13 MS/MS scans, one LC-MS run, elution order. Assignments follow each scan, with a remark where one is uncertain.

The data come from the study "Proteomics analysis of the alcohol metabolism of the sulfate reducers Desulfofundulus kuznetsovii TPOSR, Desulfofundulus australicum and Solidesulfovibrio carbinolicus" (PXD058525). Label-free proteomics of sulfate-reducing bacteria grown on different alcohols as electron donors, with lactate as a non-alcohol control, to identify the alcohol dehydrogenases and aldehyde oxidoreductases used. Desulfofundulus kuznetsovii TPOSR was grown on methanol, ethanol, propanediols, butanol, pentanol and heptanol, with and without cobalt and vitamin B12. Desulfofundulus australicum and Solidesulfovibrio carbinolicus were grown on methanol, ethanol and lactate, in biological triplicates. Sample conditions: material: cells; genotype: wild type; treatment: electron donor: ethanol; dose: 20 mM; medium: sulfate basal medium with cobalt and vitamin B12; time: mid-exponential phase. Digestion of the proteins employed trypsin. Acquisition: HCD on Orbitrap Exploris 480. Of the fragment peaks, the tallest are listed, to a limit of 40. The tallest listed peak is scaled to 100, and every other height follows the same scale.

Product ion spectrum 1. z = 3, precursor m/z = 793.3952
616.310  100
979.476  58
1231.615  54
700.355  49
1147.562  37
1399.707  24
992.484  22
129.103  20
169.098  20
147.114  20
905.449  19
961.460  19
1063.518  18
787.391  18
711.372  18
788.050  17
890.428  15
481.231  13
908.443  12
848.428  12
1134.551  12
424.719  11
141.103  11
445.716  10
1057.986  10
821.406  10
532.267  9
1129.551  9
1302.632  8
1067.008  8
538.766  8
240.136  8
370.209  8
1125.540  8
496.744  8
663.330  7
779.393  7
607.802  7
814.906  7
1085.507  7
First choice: KSATTSSSASAPAPAASGHGGSYTVK
Chance of being right: 99%
Modified residues: none
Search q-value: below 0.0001
Source protein: Peptidoglycan-binding protein (C3Y92_06160, A0A4P6HJ27)
What each peak is: 147.11 is y1, 711.37 is y7, 848.43 is y8, 424.72 is y8 2+, 905.45 is y9, 992.48 is y10, 496.74 is y10 2+, 1063.52 is y11, 532.27 is y11 2+, 1134.55 is y12, 1231.62 is y13, 616.31 is y13 2+, 1302.63 is y14, 1399.71 is y15, 700.36 is y15 2+, 779.39 is y17 2+, 814.91 is y18 2+, 1125.54 is y25 2+, 663.33 is b7, 821.41 is b9, 908.44 is b10, 979.48 is b11, 538.77 is b12 2+, 1147.56 is b13, 1067.01 is b24 2+, 129.10 is y1-H2O, 607.80 is y13-NH3 2+, 370.21 is b4-H2O, 890.43 is b10-H2O, 445.72 is b10-H2O 2+, 961.46 is b11-H2O, 481.23 is b11-H2O 2+, 1129.55 is b13-H2O, 1057.99 is b24-H2O 2+, 787.39 is p-H2O 3+, 141.10 is AP-CO internal, 169.10 is AP internal, 240.14 is APA internal

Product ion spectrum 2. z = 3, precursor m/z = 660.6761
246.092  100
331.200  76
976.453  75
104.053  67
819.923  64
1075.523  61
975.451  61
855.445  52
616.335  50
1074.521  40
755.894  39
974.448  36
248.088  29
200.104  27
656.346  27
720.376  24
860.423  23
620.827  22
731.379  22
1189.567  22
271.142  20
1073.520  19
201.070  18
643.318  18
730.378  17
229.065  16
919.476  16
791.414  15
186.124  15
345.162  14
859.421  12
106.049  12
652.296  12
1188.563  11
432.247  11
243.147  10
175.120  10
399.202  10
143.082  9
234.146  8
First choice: AAGAAGAAQAGAASAAPAERPSR
Chance of being right: 90%
Modified residues: none
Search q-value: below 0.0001
Source protein: Protein-glutamate methylesterase/protein-glutamine glutaminase (cheB, A0A4P6HJA2)
What each peak is: 175.12 is y1, 620.83 is y13 2+, 656.35 is y14 2+, 720.38 is y15 2+, 755.89 is y16 2+, 791.41 is y17 2+, 819.92 is y18 2+, 855.45 is y19 2+, 919.48 is y21 2+, 143.08 is b2, 200.10 is b3, 271.14 is b4, 399.20 is b6, 243.15 is a4
Likely also present: MNVDENPSTPSK [z=2] - 234.15 is y2, 246.09 is b2, 331.20 is y3, 345.16 is b3, 432.25 is y4, 616.34 is y6, 730.38 is y7, 859.42 is y8, 974.45 is y9, 1073.52 is y10

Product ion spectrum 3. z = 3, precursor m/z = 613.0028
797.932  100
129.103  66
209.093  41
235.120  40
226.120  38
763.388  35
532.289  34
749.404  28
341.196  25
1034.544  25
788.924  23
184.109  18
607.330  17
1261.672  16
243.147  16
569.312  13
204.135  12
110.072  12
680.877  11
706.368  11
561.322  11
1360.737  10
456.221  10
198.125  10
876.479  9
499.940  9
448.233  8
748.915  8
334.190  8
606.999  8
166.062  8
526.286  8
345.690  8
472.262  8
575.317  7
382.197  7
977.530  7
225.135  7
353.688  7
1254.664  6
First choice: NKPHVNIGTIGHIDHGK
Chance of being right: 99%
Modified residues: none
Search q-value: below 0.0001
Source protein: Elongation factor Tu (tuf, A0A4P6HN18)
What each peak is: 204.14 is y2, 341.20 is y3, 456.22 is y4, 569.31 is y5, 706.37 is y6, 353.69 is y6 2+, 763.39 is y7, 382.20 is y7 2+, 876.48 is y8, 977.53 is y9, 1034.54 is y10, 1261.67 is y12, 1360.74 is y13, 680.88 is y13 2+, 749.40 is y14 2+, 499.94 is y14 3+, 797.93 is y15 2+, 532.29 is y15 3+, 243.15 is b2, 345.69 is b6 2+, 748.92 is b14 2+, 129.10 is y1-H2O, 788.92 is y15-H2O 2+, 225.14 is b2-H2O, 226.12 is b2-NH3, 472.26 is b9-H2O 2+, 607.00 is p-H2O 3+, 607.33 is p-NH3 3+, 235.12 is PH internal, 334.19 is PHV internal, 448.23 is PHVN internal, 561.32 is PHVNI internal, 110.07 is immonium H

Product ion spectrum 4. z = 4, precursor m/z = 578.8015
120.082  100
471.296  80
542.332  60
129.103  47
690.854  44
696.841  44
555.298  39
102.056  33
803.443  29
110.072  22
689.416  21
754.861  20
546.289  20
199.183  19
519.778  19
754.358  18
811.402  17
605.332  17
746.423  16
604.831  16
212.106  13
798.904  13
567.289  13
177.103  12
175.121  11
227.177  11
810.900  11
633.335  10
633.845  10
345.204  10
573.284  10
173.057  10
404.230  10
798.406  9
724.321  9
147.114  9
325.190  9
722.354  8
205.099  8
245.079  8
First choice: KILAADGHMTAVGDEGGFAPNLK
Chance of being right: 99%
Modified residues: none
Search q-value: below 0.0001
Source protein: Enolase (eno, A0A4P6HMR9)
What each peak is: 147.11 is y1, 471.30 is y4, 542.33 is y5, 345.20 is y6 2+, 746.42 is y7, 803.44 is y8, 519.78 is b10 2+, 555.30 is b11 2+, 604.83 is b12 2+, 633.34 is b13 2+, 690.85 is b14 2+, 129.10 is y1-H2O, 546.29 is b11-H2O 2+, 173.06 is DG internal, 177.10 is GF-CO internal, 199.18 is IL-CO internal, 205.10 is GF internal, 212.11 is PN internal, 227.18 is IL internal, 245.08 is DE internal, 325.19 is PNL internal, 102.06 is immonium E, 110.07 is immonium H, 120.08 is immonium F, 605.33 is b12 2+ iso1

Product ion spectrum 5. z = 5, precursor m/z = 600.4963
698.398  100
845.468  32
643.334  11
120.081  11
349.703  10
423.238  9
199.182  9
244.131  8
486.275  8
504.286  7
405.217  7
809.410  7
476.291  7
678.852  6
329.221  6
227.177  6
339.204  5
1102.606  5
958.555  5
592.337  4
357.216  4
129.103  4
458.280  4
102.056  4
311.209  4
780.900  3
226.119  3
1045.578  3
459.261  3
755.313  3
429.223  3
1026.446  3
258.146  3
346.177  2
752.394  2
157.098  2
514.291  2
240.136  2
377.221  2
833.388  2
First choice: ILAADGHMTAVGDEGGFAPNLKSHDEAFK
Chance of being right: 90%
Modified residues: none
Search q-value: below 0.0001
Source protein: Enolase (eno, A0A4P6HMR9)
What each peak is: 833.39 is y7, 643.33 is y11 2+, 429.22 is y11 3+, 678.85 is y12 2+, 752.39 is y13 2+, 780.90 is y14 2+, 227.18 is b2, 809.41 is b8, 129.10 is y1-H2O, 199.18 is a2, 102.06 is immonium E, 120.08 is immonium F
Likely also present: VGSLFPQQVAR [z=2] - 157.10 is b2, 244.13 is b3, 357.22 is b4, 504.29 is b5, 698.40 is y6, 845.47 is y7, 958.56 is y8, 1102.61 is y10

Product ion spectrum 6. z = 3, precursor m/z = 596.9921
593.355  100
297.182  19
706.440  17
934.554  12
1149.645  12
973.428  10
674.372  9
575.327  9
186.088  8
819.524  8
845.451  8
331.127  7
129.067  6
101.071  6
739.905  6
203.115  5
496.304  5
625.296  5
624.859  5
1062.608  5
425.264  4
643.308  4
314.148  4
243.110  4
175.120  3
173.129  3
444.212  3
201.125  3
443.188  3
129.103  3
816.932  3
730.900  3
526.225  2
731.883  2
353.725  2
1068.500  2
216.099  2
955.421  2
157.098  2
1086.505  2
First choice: VGGIDPEIIRDYDKAK
Chance of being right: 90%
Modified residues: none
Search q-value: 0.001
Source protein: Lysine--tRNA ligase (lysS, A0A4P6HML2)
What each peak is: 674.37 is y11 2+, 731.88 is y12 2+, 816.93 is y14 2+, 845.45 is y15 2+, 157.10 is b2, 201.13 is y2-NH3, 129.10 is a2
Likely also present: AGGQETVSQDLLPAHLR [z=3] - 129.07 is b2, 175.12 is y1, 186.09 is b3, 314.15 is b4, 425.26 is y3, 443.19 is b5, 496.30 is y4, 593.36 is y5, 643.31 is b7, 706.44 is y6, 819.52 is y7, 934.55 is y8, 973.43 is b10, 1062.61 is y9, 1086.51 is b11, 1149.65 is y10

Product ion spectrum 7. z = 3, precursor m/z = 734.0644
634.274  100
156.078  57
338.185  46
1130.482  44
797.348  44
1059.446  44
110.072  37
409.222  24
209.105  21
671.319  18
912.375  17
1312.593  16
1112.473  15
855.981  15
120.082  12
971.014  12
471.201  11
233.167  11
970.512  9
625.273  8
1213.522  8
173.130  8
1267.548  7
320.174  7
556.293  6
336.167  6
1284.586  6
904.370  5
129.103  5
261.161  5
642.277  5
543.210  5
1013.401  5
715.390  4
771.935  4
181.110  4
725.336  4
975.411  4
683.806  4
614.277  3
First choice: FLDNPALADGAAKAAEAEAVKK
Chance of being right: 60%
What each peak is: 715.39 is y15 2+, 771.94 is y16 2+, 855.98 is y18 2+, 970.51 is y20 2+, 261.16 is b2, 129.10 is y1-H2O, 233.17 is a2, 120.08 is immonium F, 971.01 is y20 2+ iso1

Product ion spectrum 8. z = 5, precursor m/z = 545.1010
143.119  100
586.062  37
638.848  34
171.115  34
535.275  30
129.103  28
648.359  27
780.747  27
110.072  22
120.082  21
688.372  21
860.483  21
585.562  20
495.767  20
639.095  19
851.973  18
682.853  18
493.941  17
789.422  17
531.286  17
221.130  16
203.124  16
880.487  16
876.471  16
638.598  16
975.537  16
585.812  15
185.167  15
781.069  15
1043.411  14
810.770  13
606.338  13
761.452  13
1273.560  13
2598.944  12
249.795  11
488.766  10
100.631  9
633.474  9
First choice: GIVIHGAQWGDEGKGKIVDLLTESAK
Chance of being right: 90%
Modified residues: none
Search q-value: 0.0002
Source protein: Adenylosuccinate synthetase (purA, A0A4P6HPE7)
What each peak is: 535.28 is y5, 648.36 is y6, 761.45 is y7, 876.47 is y8, 975.54 is y9, 851.97 is y16 2+, 880.49 is y17 2+, 171.12 is b2, 129.10 is y1-H2O, 143.12 is a2, 110.07 is immonium H

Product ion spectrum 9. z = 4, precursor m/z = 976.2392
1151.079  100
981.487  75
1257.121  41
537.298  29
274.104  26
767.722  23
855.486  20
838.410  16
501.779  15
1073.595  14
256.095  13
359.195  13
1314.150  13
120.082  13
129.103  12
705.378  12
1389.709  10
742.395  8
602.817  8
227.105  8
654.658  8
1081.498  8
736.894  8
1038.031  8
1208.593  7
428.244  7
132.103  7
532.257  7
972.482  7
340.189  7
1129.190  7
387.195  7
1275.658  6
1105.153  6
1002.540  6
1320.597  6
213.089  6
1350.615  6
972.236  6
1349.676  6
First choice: SMAKNPIIFAMANPDPEIPYNDAKEARPDAIMGTGR
Chance of being right: 90%
Modified residues: none
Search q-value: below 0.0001
Source protein: Malate dehydrogenase (C3Y92_04735, A0A4P6HIF0)
What each peak is: 705.38 is y7, 736.89 is y14 2+, 981.49 is y18 2+, 654.66 is y18 3+, 1038.03 is y19 2+, 1151.08 is y21 2+, 767.72 is y21 3+, 1208.59 is y22 2+, 1257.12 is y23 2+, 838.41 is y23 3+, 1314.15 is y24 2+, 1349.68 is y25 2+, 532.26 is b5, 742.40 is b7, 855.49 is b8, 428.24 is b8 2+, 1002.54 is b9, 501.78 is b9 2+, 1073.60 is b10, 537.30 is b10 2+, 602.82 is b11 2+, 1275.66 is b12, 1389.71 is b13, 972.48 is y18-H2O 2+, 213.09 is PD internal, 227.11 is PE internal, 340.19 is PEI internal, 120.08 is immonium F

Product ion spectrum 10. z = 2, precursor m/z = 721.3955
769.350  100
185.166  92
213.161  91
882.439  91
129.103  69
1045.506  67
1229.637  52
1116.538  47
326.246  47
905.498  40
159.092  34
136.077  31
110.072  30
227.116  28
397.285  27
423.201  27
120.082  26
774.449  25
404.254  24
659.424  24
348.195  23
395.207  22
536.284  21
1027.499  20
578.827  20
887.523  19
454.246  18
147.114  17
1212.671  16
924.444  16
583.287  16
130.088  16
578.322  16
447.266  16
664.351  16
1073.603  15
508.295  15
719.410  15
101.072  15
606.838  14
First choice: VILAYLGEEGGLHA
Chance of being right: 99%
Modified residues: none
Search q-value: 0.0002
Source protein: High-affinity branched-chain amino acid ABC transporter ATP-binding protein LivG (livG, A0A4P6HTY4)
What each peak is: 227.12 is y2, 454.25 is y5, 583.29 is y6, 769.35 is y8, 882.44 is y9, 1045.51 is y10, 1116.54 is y11, 1229.64 is y12, 213.16 is b2, 326.25 is b3, 397.29 is b4, 1027.50 is y10-H2O, 185.17 is a2, 348.20 is LAY internal, 110.07 is immonium H, 136.08 is immonium Y

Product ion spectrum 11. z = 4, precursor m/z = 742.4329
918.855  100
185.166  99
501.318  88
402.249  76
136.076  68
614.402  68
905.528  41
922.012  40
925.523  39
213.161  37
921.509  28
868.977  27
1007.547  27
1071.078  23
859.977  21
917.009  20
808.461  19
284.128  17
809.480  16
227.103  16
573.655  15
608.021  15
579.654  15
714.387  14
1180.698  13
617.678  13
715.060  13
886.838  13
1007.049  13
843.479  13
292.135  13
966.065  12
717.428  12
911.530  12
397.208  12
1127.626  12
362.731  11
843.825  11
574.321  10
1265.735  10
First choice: LVPEGIVGRVPFKGPVTDSIYQLVGGLR
Chance of being right: 90%
Modified residues: none
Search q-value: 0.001
Source protein: Inosine-5'-monophosphate dehydrogenase (guaB, A0A4P6HQZ5)
What each peak is: 402.25 is y4, 501.32 is y5, 614.40 is y6, 905.53 is y8, 925.52 is y17 2+, 918.86 is y26 3+, 213.16 is b2, 917.01 is y17-NH3 2+, 185.17 is a2, 227.10 is PE internal, 284.13 is PEG internal, 397.21 is PEGI internal, 136.08 is immonium Y

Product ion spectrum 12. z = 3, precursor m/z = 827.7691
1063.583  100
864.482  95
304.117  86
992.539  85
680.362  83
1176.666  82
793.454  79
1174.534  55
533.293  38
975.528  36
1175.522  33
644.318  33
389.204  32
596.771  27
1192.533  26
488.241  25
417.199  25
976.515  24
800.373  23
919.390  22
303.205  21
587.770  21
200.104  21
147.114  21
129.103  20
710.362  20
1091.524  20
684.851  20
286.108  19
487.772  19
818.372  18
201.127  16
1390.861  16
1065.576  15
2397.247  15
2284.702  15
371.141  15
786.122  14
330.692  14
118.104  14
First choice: TSDIAGDGTTTATILAQAIFTEGVK
Chance of being right: 99%
Modified residues: none
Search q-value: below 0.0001
Source protein: Chaperonin GroEL (groL, A0A4V0YRB5)
What each peak is: 147.11 is y1, 303.21 is y3, 533.29 is y5, 680.36 is y6, 793.45 is y7, 864.48 is y8, 992.54 is y9, 1063.58 is y10, 1176.67 is y11, 304.12 is b3, 417.20 is b4, 488.24 is b5, 919.39 is b10, 1192.53 is b13, 129.10 is y1-H2O, 975.53 is y9-NH3, 487.77 is y9-H2O 2+, 286.11 is b3-H2O, 1174.53 is b13-H2O, 389.20 is a4, 200.10 is AQ internal

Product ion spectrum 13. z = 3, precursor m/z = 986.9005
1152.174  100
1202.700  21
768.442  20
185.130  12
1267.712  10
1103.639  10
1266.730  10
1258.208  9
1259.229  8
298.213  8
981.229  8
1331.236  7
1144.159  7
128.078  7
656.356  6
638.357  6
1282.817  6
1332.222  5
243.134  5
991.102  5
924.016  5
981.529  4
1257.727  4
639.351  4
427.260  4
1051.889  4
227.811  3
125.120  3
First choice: IALEQTPPELAADIVDRGIVLTGGGALLR
Chance of being right: 90%
Modified residues: none
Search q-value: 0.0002
Source protein: Cell shape-determining protein MreB (mreB, A0A4P6HS81)
What each peak is: 1282.82 is y13, 1103.64 is y22 2+, 1152.17 is y23 2+, 1202.70 is y24 2+, 1266.73 is y25 2+, 1331.24 is y26 2+, 185.13 is b2, 298.21 is b3, 427.26 is b4, 656.36 is b6, 1257.73 is y25-H2O 2+, 1258.21 is y25-NH3 2+, 638.36 is b6-H2O, 639.35 is b6-NH3, 981.23 is p-NH3 3+